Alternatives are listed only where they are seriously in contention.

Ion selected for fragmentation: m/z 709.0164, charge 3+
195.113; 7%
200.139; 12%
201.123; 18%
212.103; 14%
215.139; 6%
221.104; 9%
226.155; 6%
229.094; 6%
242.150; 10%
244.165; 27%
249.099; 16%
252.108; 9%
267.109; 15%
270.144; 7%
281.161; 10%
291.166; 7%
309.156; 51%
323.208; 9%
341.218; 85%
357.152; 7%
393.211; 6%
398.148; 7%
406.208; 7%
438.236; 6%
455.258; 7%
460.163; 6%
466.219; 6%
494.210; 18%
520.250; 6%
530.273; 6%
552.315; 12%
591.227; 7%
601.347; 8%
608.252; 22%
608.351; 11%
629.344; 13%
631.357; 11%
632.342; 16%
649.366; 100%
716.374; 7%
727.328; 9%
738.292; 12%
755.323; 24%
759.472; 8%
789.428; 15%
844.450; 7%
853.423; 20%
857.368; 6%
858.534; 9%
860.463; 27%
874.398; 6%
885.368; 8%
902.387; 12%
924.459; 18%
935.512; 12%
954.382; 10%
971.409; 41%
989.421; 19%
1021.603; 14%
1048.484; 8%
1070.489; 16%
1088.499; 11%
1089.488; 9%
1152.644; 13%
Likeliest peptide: NNQHNFFSVIAGM(+15.99)PPNPPK (99%)
Mods: oxidation on M13
Monoisotopic mass: 2124.0211 Da
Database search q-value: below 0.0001
Taxon: Leishmania mexicana
Observed mass: 2124.027 Da
Assigned peaks: 195.113 is int. PP | 212.103 is int. PN | 226.155 is y2-H2O | 229.094 is b2 | 242.150 is int. IAG | 244.165 is y2 | 252.108 is int. HN | 309.156 is int. PPN | 323.208 is y3-H2O | 341.218 is y3 | 357.152 is b3 | 406.208 is int. PPNP | 438.236 is y4-NH3 | 455.258 is y4 | 494.210 is b4 | 552.315 is y5 | 591.227 is b5-NH3 | 608.252 is b5 | 632.342 is y6-NH3 | 649.366 is y6 | 727.328 is a6 | 738.292 is b6-NH3 | 755.323 is b6 | 789.428 is y8-CH4SO | 853.423 is y8 | 860.463 is y9-CH4SO | 874.398 is a7 | 885.368 is b7-NH3 | 902.387 is b7 | 924.459 is y9 | 971.409 is b8-H2O | 989.421 is b8 | 1070.489 is b9-H2O | 1088.499 is b9
Further peaks fit a co-eluting peptide: MREIVSC(+57.02)QAGQC(+57.02)GNQIGSK, charge 3, m/z 708.33; its peaks: 291.166 is y3 | 530.273 is b4 | 629.344 is b5 | 716.374 is b6 | 1048.484 is y10

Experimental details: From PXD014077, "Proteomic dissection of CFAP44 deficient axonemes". The sample derives from Leishmania mexicana MHOM/GT/2001/U1103. The sample: strain: MHOM/GT/2001/U1103 Cas9 T7; material: flagellar skeletons (axonemes) of promastigotes; genotype: parental (Cas9 T7); extract: detergent- and salt-insoluble flagellar skeleton fraction. Proteins were proteolysed with trypsin. Which instrument and fragmentation? Q Exactive and HCD.